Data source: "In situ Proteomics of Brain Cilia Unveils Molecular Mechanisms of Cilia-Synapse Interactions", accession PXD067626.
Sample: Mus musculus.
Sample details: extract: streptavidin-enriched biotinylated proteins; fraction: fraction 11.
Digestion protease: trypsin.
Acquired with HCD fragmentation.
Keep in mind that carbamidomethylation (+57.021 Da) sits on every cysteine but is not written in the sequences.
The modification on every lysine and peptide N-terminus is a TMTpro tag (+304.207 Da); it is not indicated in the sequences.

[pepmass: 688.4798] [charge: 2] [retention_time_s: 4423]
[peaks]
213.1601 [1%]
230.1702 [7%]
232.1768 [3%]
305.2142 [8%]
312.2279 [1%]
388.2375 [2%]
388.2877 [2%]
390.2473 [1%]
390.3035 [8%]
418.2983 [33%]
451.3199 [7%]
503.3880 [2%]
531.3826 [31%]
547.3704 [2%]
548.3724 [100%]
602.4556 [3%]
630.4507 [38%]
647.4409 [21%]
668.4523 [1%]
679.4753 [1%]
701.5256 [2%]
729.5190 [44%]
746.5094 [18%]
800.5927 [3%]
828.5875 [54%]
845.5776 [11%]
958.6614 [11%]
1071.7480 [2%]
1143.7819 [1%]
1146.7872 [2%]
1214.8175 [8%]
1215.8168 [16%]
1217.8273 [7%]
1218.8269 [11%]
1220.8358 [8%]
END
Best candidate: LLVVVPK
ID confidence: 99%
Mods: only the fixed ones
Calculated monoisotopic mass: 1374.9460 Da
Error: -0.7 ppm
Share of listed intensity explained: 84%
Cleavages seen: 6 of 6
From protein: V-type proton ATPase subunit C 1 (Atp6v1c1, Q9Z1G3)
Position in protein: 185-191
Measured neutral mass: 1374.945 Da
Termini: one end was not made by the enzyme
Annotation:
- 213.1601: internal-LV
- 305.2142: intact tag
- 312.2279: internal-LVV
- 390.3035: a(1)
- 418.2983: b(1)
- 451.3199: y(1)
- 503.3880: a(2)
- 531.3826: b(2)
- 548.3724: y(2)
- 602.4556: a(3)
- 630.4507: b(3)
- 647.4409: y(3)
- 679.4753: prec-H2O++
- 701.5256: a(4)
- 729.5190: b(4)
- 746.5094: y(4)
- 800.5927: a(5)
- 828.5875: b(5)
- 845.5776: y(5)
- 958.6614: y(6)